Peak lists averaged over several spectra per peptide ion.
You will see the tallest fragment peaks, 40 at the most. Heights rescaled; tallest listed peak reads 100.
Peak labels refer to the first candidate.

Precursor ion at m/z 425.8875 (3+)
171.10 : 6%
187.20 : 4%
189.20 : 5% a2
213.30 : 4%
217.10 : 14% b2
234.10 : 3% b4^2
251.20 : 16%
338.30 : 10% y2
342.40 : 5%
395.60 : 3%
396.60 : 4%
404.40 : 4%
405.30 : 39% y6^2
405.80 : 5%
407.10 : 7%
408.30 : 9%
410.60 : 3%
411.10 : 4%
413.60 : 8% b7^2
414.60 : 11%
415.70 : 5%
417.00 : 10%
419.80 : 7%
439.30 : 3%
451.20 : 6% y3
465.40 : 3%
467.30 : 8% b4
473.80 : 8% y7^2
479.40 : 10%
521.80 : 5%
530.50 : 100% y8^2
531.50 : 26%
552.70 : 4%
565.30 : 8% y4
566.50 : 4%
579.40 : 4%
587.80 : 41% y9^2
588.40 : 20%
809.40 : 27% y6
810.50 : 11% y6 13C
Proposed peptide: TDLHPFNLYR - confident
Bond coverage: 7 of 9; Organism: Schizosaccharomyces pombe

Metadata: Derived from Schizosaccharomyces pombe. How were the ions fragmented? By CID. Fragment tolerance: 0.5 m/z.